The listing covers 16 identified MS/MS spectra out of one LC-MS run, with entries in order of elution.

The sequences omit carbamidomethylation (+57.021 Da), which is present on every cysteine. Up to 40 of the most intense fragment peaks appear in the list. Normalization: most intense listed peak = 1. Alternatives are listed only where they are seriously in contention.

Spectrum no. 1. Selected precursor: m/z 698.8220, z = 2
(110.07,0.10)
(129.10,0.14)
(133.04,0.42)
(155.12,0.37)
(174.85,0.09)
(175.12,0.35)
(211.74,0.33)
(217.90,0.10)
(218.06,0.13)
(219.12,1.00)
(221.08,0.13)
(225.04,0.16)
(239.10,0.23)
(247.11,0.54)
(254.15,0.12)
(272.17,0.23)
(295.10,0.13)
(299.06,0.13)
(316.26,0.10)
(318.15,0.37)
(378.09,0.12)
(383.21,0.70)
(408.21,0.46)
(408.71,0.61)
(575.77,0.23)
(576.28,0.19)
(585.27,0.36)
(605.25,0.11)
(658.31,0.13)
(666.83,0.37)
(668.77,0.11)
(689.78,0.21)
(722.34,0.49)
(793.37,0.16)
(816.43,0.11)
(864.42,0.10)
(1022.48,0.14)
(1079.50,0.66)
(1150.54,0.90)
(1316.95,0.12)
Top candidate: M[+15.9949]VAGGTAAHSDHAR, probability 99%
Monoisotopic mass: 1395.6313 Da | Error: -1.4 ppm | Protein: Carbon monoxide dehydrogenase (cooS1, Q189R4) | Stretches of unproven order: M1-V2, G5-T6, S10-D11, H12-A13
Ion assignments:
y1 +R 175.12
y3 +HA 383.21
y5 +SD 585.27
y6 +H 722.34
y7 +A 793.37
y8 +A 864.42
y10 +GT 1022.48
y11 +G 1079.50
y12 +A 1150.54
y12^2+ 575.77
b2 +M[+15.9949]V 247.11
b3 +A 318.15
b3-64 254.15
a2 219.12
parent-64^2+ 666.83
immonium H 110.07

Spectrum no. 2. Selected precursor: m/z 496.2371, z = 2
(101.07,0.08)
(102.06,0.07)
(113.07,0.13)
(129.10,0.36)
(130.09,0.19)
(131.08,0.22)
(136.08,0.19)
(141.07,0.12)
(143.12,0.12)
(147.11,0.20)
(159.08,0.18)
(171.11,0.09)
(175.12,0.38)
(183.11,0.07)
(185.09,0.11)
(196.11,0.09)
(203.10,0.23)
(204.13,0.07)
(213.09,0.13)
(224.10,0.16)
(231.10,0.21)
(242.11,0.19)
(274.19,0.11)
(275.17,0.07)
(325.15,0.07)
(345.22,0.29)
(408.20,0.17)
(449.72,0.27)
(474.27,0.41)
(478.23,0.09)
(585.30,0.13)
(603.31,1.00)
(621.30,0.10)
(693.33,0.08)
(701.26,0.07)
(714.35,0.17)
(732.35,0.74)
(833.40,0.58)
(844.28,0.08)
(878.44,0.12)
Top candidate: GTTEEEAVR, probability 99%
Monoisotopic mass: 990.4618 Da | Error: -2.2 ppm | Protein: Trans-homoaconitate synthase (aksA, Q18A29) | Stretches of unproven order: G1-T2
Ion assignments:
y1 +R 175.12
y2 +V 274.19
y3 +A 345.22
y4 +E 474.27
y5 +E 603.31
y6 +E 732.35
y7 +T 833.40
b2 +GT 159.08
y5-18 585.30
y6-18 714.35
y7-18^2+ 408.20
b2-18 141.07
b3-18 242.11
a2 131.08
AV-28 internal 143.12
AV internal 171.11
TT-18 internal 185.09
TT internal 203.10
TE-18 internal 213.09
TE internal 231.10
immonium E 102.06

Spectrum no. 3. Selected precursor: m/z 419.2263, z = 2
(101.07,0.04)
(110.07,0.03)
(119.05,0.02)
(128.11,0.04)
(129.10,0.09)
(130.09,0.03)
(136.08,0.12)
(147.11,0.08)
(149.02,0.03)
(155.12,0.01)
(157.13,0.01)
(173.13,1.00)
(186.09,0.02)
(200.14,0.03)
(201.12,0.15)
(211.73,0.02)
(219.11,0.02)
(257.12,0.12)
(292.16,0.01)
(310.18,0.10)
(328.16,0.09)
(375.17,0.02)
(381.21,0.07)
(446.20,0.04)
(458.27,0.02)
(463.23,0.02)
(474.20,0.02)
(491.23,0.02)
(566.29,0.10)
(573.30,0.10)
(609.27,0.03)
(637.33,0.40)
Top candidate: SLAGQAYK, probability 99%
Monoisotopic mass: 836.4392 Da | Error: -1.4 ppm | Protein: Septum site-determining protein MinD (minD, Q18B12) | Stretches of unproven order: S1-L2, G4-Q5
Ion assignments:
y1 +K 147.11
y2 +Y 310.18
y3 +A 381.21
y5 +GQ 566.29
y6 +A 637.33
b2 +SL 201.12
y1-18 129.10
y1-17 130.09
y2-18 292.16
a2 173.13
GQ internal 186.09
AGQ internal 257.12
AGQA internal 328.16
immonium Q 101.07
immonium Y 136.08

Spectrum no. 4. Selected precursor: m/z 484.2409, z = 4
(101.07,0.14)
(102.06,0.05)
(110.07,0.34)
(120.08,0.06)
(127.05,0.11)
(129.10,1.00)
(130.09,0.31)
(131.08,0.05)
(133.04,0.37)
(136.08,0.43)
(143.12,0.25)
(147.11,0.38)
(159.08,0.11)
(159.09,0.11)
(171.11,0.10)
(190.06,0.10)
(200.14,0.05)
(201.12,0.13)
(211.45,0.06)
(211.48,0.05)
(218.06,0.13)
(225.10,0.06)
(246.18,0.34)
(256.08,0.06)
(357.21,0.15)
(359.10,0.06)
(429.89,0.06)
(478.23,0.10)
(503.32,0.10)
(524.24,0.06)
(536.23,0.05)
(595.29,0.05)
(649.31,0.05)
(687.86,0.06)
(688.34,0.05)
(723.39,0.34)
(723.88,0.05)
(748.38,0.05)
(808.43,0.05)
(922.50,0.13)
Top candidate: CGTGLASHEVAQGYKEVK, probability 99%
Monoisotopic mass: 1932.9364 Da | Error: -1.0 ppm | Protein: Isoleucine--tRNA ligase (ileS, Q182V2) | Stretches of unproven order: C1-G2, G4-A6, H8-V10, A11-Q12, G13-Y14, K15-E16
Ion assignments:
y1 +K 147.11
y2 +V 246.18
y4 +KE 503.32
y6 +GY 723.39
y8 +AQ 922.50
y11^3+ +HEV 429.89
y12^2+ +S 687.86
y15^2+ +GLA 808.43
b2 +CG 218.06
y1-18 129.10
y1-17 130.09
y3-18 357.21
a1 133.04
a2 190.06
GT-28 internal 131.08
GL-28 internal 143.12
GT internal 159.08
GL internal 171.11
SH internal 225.10
GYKE internal 478.23
immonium Q 101.07
immonium E 102.06
immonium H 110.07
immonium Y 136.08

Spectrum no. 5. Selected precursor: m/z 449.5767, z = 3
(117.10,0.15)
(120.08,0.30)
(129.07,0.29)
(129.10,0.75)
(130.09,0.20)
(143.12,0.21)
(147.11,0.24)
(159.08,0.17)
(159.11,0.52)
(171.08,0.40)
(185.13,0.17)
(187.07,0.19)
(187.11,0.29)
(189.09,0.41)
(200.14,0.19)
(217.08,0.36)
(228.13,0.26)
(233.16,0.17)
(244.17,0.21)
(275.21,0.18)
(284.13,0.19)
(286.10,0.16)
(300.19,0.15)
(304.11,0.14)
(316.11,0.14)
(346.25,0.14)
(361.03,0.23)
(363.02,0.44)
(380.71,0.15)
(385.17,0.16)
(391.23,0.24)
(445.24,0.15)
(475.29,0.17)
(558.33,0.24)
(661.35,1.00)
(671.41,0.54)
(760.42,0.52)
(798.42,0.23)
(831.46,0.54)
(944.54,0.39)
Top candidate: TDSVLAVGEEAKK, probability 99%
Monoisotopic mass: 1345.7089 Da | Error: -0.5 ppm | Protein: Cell shape-determining protein MreB (mreB1, Q18CM0) | Stretches of unproven order: T1-D2, G8-E9
Ion assignments:
y1 +K 147.11
y2 +K 275.21
y3 +A 346.25
y4 +E 475.29
y6 +GE 661.35
y7 +V 760.42
y7^2+ 380.71
y8 +A 831.46
y9 +L 944.54
b2 +TD 217.08
b3 +S 304.11
y1-18 129.10
y1-17 130.09
b3-18 286.10
b4-18 385.17
a2 189.09
GE-28 internal 159.08
SV-28 internal 159.11
LA internal 185.13
GE internal 187.07
SV internal 187.11
AK internal 200.14
AVG internal 228.13
SVL internal 300.19
GEE internal 316.11

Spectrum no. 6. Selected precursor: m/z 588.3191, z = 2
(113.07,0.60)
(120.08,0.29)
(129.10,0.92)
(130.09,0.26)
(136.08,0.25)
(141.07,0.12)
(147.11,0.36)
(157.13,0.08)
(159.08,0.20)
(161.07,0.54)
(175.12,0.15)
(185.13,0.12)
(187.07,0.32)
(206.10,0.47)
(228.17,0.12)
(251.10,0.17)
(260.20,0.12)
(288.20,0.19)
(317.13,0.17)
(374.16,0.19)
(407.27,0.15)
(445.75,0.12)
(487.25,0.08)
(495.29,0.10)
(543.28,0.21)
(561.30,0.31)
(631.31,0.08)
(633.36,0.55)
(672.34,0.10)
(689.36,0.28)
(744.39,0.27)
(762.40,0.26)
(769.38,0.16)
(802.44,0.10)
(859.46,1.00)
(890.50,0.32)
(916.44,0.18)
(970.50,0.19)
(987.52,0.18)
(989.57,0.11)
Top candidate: GEVKEPEFIK, probability 99%
Monoisotopic mass: 1174.6234 Da | Error: +0.2 ppm | Protein: Pyruvate:ferredoxin oxidoreductase (pfo, Q183B6) | Stretches of unproven order: G1-E2, P6-E7
Ion assignments:
y1 +K 147.11
y2 +I 260.20
y3 +F 407.27
y5 +PE 633.36
y6 +E 762.40
y7 +K 890.50
y7^2+ 445.75
y8 +V 989.57
y8^2+ 495.29
b2 +GE 187.07
b5 +VKE 543.28
b7 +PE 769.38
b8 +F 916.44
y1-18 129.10
y1-17 130.09
y6-18 744.39
a2 159.08
immonium F 120.08

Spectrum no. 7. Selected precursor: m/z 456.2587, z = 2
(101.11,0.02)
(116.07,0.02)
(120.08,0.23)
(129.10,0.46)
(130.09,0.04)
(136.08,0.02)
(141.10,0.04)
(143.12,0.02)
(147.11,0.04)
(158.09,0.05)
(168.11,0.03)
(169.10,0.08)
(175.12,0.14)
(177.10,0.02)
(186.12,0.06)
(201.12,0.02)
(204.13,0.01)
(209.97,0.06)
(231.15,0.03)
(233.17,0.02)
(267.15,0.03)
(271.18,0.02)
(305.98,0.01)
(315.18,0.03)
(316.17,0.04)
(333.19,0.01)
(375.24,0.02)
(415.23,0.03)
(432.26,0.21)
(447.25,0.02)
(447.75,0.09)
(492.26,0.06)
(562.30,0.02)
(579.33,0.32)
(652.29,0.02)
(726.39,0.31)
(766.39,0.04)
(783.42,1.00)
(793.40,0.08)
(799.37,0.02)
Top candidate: KGFFGSLR, probability 99%
Monoisotopic mass: 910.5025 Da | Error: +0.4 ppm | Protein: Tellurium resistance protein (CD630_16520, Q186K8) | Stretches of unproven order: S6-L7
Ion assignments:
y1 +R 175.12
y3 +SL 375.24
y4 +G 432.26
y5 +F 579.33
y6 +F 726.39
y7 +G 783.42
b2 +KG 186.12
b3 +F 333.19
y1-17 158.09
y2-17 271.18
y4-17 415.23
y5-17 562.30
y7-17 766.39
b2-18 168.11
b2-17 169.10
b3-18 315.18
b3-17 316.17
a1 101.11
parent-18^2+ 447.25
parent-17^2+ 447.75
SL internal 201.12
immonium F 120.08

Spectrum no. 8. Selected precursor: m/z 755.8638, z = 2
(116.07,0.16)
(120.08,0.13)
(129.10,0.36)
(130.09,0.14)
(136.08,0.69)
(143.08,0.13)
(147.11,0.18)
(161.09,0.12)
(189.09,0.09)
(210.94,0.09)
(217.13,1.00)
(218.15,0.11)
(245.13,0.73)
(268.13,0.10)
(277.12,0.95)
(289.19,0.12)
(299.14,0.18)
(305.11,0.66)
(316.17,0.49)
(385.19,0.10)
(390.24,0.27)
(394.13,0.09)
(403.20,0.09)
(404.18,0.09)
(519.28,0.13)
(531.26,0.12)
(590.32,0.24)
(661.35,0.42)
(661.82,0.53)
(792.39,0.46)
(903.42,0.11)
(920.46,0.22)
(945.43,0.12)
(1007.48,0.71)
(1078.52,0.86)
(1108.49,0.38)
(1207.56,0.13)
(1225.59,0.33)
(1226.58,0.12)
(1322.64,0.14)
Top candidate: STPFASQMAAETAAK, probability 99%
Monoisotopic mass: 1509.7133 Da | Error: -0.2 ppm | Protein: Small ribosomal subunit protein uS11 (rpsK, Q18CI7) | Stretches of unproven order: S1-T2
Ion assignments:
y1 +K 147.11
y3 +AA 289.19
y4 +T 390.24
y5 +E 519.28
y6 +A 590.32
y7 +A 661.35
y8 +M 792.39
y9 +Q 920.46
y10 +S 1007.48
y11 +A 1078.52
y12 +F 1225.59
y13 +P 1322.64
y13^2+ 661.82
b2 +ST 189.09
y1-18 129.10
y1-17 130.09
y9-17 903.42
b3-18 268.13
a2 161.09
AA internal 143.08
PF-28 internal 217.13
PF internal 245.13
PFA internal 316.17
PFAS internal 403.20
PFASQ internal 531.26
immonium F 120.08

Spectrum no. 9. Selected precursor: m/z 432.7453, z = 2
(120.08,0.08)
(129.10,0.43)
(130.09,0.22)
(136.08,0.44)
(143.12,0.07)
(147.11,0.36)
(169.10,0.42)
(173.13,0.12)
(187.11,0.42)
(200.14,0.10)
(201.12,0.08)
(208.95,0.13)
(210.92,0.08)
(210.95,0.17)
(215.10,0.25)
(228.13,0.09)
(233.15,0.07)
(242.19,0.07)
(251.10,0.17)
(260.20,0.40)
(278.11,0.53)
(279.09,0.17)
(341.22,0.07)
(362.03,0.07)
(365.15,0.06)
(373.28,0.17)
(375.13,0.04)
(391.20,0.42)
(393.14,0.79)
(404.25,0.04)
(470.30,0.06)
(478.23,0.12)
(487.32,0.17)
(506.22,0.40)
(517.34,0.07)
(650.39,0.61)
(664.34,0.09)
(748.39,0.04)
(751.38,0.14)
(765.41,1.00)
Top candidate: VDYNLLK, probability 99%
Monoisotopic mass: 863.4753 Da | Error: +0.9 ppm | Protein: Formate--tetrahydrofolate ligase (fhs, Q189R2) | Stretches of unproven order: none
Ion assignments:
y1 +K 147.11
y2 +L 260.20
y3 +L 373.28
y4 +N 487.32
y5 +Y 650.39
y6 +D 765.41
b2 +VD 215.10
y1-18 129.10
y1-17 130.09
y2-18 242.19
y4-17 470.30
y6-17 748.39
a2 187.11
NL-28 internal 200.14
NL internal 228.13
YN internal 278.11
NLL internal 341.22
YNL internal 391.20
DYN internal 393.14
DYNL internal 506.22
immonium Y 136.08

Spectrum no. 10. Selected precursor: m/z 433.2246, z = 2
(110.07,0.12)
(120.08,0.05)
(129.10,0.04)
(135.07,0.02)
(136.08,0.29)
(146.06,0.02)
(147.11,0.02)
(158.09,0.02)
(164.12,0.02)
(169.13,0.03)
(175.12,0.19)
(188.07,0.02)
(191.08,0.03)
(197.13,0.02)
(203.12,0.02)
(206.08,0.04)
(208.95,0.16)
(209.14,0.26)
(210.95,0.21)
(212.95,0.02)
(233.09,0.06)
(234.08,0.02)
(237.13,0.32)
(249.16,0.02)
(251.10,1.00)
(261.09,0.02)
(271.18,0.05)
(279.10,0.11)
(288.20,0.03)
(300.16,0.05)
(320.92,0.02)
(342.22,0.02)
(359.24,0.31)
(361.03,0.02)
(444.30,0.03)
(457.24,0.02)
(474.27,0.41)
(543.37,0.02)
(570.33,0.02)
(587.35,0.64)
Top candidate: DYLDALR, probability 99%
Monoisotopic mass: 864.4341 Da | Error: +0.6 ppm | Protein: Oxidoreductase (CD630_16230, Q186H7) | Stretches of unproven order: D1-Y2
Ion assignments:
y1 +R 175.12
y2 +L 288.20
y3 +A 359.24
y4 +D 474.27
y5 +L 587.35
b2 +DY 279.10
y1-17 158.09
y2-17 271.18
y3-17 342.22
y4-17 457.24
y5-17 570.33
b2-18 261.09
a2 251.10
LDA internal 300.16
immonium Y 136.08

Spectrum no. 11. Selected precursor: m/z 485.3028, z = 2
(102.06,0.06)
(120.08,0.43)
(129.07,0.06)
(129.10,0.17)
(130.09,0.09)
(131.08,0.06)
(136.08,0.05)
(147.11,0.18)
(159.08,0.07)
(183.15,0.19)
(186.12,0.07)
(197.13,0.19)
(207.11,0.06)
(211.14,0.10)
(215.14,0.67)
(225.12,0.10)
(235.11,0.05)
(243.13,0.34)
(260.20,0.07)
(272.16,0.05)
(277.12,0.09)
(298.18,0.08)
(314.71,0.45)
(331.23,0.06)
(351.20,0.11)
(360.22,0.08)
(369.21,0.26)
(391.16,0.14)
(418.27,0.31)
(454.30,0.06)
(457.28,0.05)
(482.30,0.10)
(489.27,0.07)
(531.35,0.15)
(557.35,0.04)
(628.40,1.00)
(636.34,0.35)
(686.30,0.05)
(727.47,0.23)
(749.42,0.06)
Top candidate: EIVPISALK, probability 99%
Monoisotopic mass: 968.5906 Da | Error: +0.4 ppm | Protein: GTPase Era (era, Q182C3) | Stretches of unproven order: E1-I2
Ion assignments:
y1 +K 147.11
y2 +L 260.20
y3 +A 331.23
y4 +S 418.27
y5 +I 531.35
y6 +P 628.40
y6^2+ 314.71
y7 +V 727.47
b2 +EI 243.13
y1-18 129.10
y1-17 130.09
b2-18 225.12
a1 102.06
a2 215.14
SA-28 internal 131.08
SA internal 159.08
PI-28 internal 183.15
VP internal 197.13
PI internal 211.14
ISA internal 272.16
PIS internal 298.18
PISA internal 369.21
PISAL internal 482.30

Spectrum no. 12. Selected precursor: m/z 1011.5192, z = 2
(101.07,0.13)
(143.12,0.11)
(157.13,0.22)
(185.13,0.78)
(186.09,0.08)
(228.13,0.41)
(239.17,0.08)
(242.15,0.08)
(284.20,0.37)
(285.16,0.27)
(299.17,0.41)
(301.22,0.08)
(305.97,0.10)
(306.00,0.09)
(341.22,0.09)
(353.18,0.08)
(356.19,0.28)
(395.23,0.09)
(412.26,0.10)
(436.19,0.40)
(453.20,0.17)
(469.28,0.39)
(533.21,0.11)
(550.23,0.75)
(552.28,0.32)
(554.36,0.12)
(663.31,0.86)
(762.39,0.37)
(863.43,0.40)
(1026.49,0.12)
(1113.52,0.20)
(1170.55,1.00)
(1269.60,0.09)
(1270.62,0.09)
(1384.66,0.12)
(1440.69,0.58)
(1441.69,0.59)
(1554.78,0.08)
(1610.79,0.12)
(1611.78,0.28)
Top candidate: IAVQGIGNVGSYTVLNCEK, probability 99%
Monoisotopic mass: 2021.0252 Da | Error: -0.7 ppm | Stretches of unproven order: I1-A2, G7-V9, C17-K19
Ion assignments:
y3 +CEK 436.19
y4 +N 550.23
y5 +L 663.31
y6 +V 762.39
y7 +T 863.43
y8 +Y 1026.49
y9 +S 1113.52
y10 +G 1170.55
y13 +GNV 1440.69
y15 +GI 1610.79
b2 +IA 185.13
b3 +V 284.20
b4 +Q 412.26
b5 +G 469.28
y4-17 533.21
b4-17 395.23
a2 157.13
QG internal 186.09
VQ internal 228.13
VQG internal 285.16
AVQ internal 299.17
AVQG internal 356.19
immonium Q 101.07
y13 iso1 1441.69

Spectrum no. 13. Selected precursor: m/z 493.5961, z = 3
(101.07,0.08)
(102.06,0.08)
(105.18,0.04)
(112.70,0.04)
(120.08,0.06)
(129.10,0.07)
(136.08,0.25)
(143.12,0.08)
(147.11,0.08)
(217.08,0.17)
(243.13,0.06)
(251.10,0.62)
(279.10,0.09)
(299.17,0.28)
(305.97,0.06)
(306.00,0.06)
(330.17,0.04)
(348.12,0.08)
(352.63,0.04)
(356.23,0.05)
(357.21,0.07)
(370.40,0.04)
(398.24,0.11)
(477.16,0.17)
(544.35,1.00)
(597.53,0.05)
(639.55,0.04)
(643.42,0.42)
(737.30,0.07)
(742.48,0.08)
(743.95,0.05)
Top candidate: DYSEIEVVGLQVK, probability 90%
Monoisotopic mass: 1477.7664 Da | Error: +0.0 ppm | Protein: Ion-translocating oxidoreductase complex subunit C (rnfC, Q18AZ5) | Stretches of unproven order: D1-Y2, S3-E6, G9-V12
Ion assignments:
y1 +K 147.11
y5 544.35
y6 +V 643.42
y7 +V 742.48
b2 +DY 279.10
b6 737.30
y1-18 129.10
y3-18 356.23
y3-17 357.21
b3-18 348.12
b4-18 477.16
a2 251.10
SE internal 217.08
EI internal 243.13
GLQ internal 299.17
SEI internal 330.17
VGLQ internal 398.24
immonium Q 101.07
immonium E 102.06
immonium Y 136.08

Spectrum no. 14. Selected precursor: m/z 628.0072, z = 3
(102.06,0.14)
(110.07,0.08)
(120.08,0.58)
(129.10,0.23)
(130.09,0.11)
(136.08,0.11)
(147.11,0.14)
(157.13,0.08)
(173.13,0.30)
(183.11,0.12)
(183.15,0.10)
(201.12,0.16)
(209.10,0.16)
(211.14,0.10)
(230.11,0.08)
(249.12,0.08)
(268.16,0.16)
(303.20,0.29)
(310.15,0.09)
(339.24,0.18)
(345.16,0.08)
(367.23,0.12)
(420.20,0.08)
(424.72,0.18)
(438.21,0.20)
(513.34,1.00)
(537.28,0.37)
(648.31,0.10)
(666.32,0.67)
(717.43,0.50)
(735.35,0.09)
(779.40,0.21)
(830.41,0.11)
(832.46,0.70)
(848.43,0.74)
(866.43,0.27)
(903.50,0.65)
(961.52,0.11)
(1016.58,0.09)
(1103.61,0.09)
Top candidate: AHTQVEISLADGFPLGVK, probability 99%
Monoisotopic mass: 1880.9996 Da | Error: +0.1 ppm | Protein: Phosphate propanoyltransferase (CD630_26830, Q183B8) | Stretches of unproven order: A1-H2, G12-F13, P14-L15, G16-V17
Ion assignments:
y1 +K 147.11
y3 +GV 303.20
y5 +PL 513.34
y7 +GF 717.43
y8 +D 832.46
y9 +A 903.50
y10 +L 1016.58
y11 +S 1103.61
b2 +AH 209.10
b3 +T 310.15
b4 +Q 438.21
b5 +V 537.28
b6 +E 666.32
b7 +I 779.40
b8 +S 866.43
y1-18 129.10
y1-17 130.09
b4-18 420.20
b6-18 648.31
b8-18 848.43
b8-18^2+ 424.72
b9-18 961.52
IS-28 internal 173.13
IS-18 internal 183.11
PL-28 internal 183.15
IS internal 201.12
PL internal 211.14
TQ internal 230.11
PLG internal 268.16
PLGV internal 367.23
immonium E 102.06
immonium H 110.07
immonium F 120.08

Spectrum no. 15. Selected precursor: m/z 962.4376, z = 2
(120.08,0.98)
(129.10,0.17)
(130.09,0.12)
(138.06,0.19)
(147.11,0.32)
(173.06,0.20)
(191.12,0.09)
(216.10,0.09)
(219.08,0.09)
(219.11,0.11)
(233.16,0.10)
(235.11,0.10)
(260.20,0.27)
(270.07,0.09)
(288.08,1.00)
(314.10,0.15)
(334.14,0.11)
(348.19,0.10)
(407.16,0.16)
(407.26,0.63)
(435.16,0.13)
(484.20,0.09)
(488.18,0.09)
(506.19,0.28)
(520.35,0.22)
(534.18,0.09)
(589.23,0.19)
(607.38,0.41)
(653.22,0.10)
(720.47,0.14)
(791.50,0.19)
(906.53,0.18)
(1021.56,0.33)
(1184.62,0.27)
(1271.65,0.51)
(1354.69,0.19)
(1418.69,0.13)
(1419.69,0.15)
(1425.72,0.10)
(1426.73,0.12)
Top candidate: DGDFAM[+15.9949]SYDDALSIFLK, probability 99%
Monoisotopic mass: 1922.8608 Da | Error: -0.1 ppm | Protein: Peroxiredoxin (cotE, Q18BV5) | Stretches of unproven order: D1-G2, F4-A5
Ion assignments:
y1 +K 147.11
y2 +L 260.20
y3 +F 407.26
y4 +I 520.35
y5 +S 607.38
y6 +L 720.47
y7 +A 791.50
y8 +D 906.53
y9 +D 1021.56
y10 +Y 1184.62
y11 +S 1271.65
y12 +M[+15.9949] 1418.69
b2 +DG 173.06
b3 +D 288.08
b5 +FA 506.19
y1-18 129.10
y1-17 130.09
y12-64 1354.69
y13-64 1425.72
b3-18 270.07
b5-18 488.18
b6-64 589.23
FA-28 internal 191.12
AM[+15.9949] internal 219.08
FA internal 219.11
DFA internal 334.14
SIF internal 348.19
immonium F 120.08
y12 iso1 1419.69
y13-64 iso1 1426.73

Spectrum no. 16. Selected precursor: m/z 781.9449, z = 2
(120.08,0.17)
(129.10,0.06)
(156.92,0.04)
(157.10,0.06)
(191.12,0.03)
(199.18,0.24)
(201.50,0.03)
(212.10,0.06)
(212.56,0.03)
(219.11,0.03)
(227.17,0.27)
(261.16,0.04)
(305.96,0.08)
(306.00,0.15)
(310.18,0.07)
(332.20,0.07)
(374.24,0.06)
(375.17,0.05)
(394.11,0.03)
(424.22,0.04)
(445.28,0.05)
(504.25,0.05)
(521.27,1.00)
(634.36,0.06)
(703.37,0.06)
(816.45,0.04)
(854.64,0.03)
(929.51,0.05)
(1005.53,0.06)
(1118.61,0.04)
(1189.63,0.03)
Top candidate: ILFALEELIPNYK, probability 99%
Monoisotopic mass: 1561.8756 Da | Error: -0.2 ppm | Protein: Glucokinase, ROK family (CD630_22360, Q185B0) | Stretches of unproven order: Y12-K13
Ion assignments:
y2 +YK 310.18
y3 +N 424.22
y4 +P 521.27
y5 +I 634.36
y8 +EEL 1005.53
y9 +L 1118.61
b2 +IL 227.17
b3 +F 374.24
b4 +A 445.28
b7 +LEE 816.45
y1-18 129.10
y4-17 504.25
a2 199.18
FA-28 internal 191.12
PN internal 212.10
FA internal 219.11
LF internal 261.16
LFA internal 332.20
PNY internal 375.17
immonium F 120.08

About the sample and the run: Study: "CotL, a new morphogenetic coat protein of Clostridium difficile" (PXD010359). The sample was sourced from Clostridioides difficile 630. Spore protein pellets in 8 M urea/100 mM NH4HCO3, sonicated, reduced (TCEP), alkylated (iodoacetamide), digested with Lys-C then trypsin, C18 desalted; nLC-1000 coupled to Q Exactive HF, DDA. Digestion protease: trypsin. Note that the data were acquired on Q Exactive HF with HCD fragmentation.